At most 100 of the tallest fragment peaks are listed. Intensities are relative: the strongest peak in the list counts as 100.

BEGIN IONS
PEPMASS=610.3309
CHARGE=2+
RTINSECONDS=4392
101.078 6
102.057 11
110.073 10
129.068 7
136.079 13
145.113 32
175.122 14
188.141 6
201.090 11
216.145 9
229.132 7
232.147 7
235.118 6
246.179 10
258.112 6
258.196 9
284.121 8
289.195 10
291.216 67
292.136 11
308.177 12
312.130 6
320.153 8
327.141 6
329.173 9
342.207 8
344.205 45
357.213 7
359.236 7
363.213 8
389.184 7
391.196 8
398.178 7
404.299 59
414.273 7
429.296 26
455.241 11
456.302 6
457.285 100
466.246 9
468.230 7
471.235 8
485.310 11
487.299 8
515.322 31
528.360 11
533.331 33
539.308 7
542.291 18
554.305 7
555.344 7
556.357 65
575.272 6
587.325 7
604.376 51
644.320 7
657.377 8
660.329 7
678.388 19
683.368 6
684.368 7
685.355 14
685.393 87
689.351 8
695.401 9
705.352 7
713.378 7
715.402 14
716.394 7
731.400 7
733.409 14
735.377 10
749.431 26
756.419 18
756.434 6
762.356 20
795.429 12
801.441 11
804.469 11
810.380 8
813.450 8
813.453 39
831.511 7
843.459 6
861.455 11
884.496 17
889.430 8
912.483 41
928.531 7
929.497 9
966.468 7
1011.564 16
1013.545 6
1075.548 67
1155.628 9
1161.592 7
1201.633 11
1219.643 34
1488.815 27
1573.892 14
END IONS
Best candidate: [iTRAQ4plex]-YYAYGVIAR
Match confidence: 90%
Formula: C56[13C]3H86N13[15N]O14 | Monoisotopic mass: 1218.6519 Da | Precursor error: -3.8 ppm | Share of listed intensity explained: 12% | Bonds covered: 7 of 8 | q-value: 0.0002
Peak identities: 912.483 (y8) | 515.322 (y5) | 749.431 (y7) | 762.356 (b5) | 678.388 (y6) | 175.122 (y1) | 308.177 (b1) | 471.235 (b2) | 229.132 (y2-NH3) | 359.236 (y3)

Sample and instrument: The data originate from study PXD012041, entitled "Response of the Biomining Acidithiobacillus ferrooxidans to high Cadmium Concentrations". Source organism: Acidithiobacillus ferrooxidans ATCC 53993. Sample conditions: strain: ATCC 53993; material: cells; itraq mix: control (114), adapted to 100 mM CdSO4 (115), 60 min shock in 75 mM CdSO4 (116). Digestion enzyme: trypsin. Measurements were performed with TripleTOF 5600 as the instrument.